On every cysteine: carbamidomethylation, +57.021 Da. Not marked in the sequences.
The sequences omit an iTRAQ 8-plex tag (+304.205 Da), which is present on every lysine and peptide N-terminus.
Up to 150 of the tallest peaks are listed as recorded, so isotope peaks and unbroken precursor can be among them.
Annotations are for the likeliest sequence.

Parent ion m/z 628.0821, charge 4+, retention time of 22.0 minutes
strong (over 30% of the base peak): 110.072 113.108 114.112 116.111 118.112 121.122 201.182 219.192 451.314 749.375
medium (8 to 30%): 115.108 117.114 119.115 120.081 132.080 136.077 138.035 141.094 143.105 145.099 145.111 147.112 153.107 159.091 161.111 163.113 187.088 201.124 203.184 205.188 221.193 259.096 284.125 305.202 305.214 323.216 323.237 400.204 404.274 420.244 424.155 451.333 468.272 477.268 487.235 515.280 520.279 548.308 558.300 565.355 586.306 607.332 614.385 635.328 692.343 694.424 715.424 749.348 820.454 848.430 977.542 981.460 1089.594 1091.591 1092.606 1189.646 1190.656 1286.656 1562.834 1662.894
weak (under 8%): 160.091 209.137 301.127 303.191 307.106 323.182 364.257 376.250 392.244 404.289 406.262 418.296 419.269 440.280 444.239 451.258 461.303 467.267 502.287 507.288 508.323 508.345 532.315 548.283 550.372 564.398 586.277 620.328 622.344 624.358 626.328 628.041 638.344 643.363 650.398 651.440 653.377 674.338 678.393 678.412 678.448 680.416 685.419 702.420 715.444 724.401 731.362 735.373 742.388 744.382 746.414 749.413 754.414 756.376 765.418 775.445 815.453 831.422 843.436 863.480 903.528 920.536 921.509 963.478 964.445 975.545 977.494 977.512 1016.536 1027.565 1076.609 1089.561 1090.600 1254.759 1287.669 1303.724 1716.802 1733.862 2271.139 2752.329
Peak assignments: 451.314 = y1 +K, 694.424 = y3 +GW, 920.536 = y5 +PE, 977.542 = y6 +G, 1076.609 = y7 +V, 607.332 = y8^2+ +H, 1562.834 = y11 +SVY, 420.244 = b1 +D, 477.268 = b2 +G, 548.308 = b3 +A, 635.328 = b4 +S, 692.343 = b5 +G, 749.375 = b6 +G, 848.430 = b7 +V, 674.338 = b5-H2O, 731.362 = b6-H2O, 1016.536 = b9-H2O, 392.244 = a1, 820.454 = a7, 284.125 = int GPE, 487.235 = int SVYH, 110.072 = imm(H), 136.077 = imm(Y), 159.091 = imm(W), 305.214 = intact tag, 113.108 = reporter ion, 114.112 = reporter ion, 115.108 = reporter ion, 116.111 = reporter ion, 117.114 = reporter ion, 118.112 = reporter ion, 119.115 = reporter ion, 121.122 = reporter ion
Suggested sequence: DGASGGVVSVYHVGPEGWK
Estimated confidence: 99%
Mods: only the fixed ones
Theoretical neutral mass: 2508.3222 Da
Cleavages seen: 14 of 18

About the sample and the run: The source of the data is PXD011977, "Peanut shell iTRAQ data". The sample material stems from Arachis hypogaea. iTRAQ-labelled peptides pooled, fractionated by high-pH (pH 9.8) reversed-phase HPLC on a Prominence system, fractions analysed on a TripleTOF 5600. Conditions of this sample: run type: fraction series; material: shell; extract: high-pH reversed-phase peptide fraction; itraq channels: mixed treatment conditions. Digestion was done with trypsin. Spectra from TripleTOF 5600.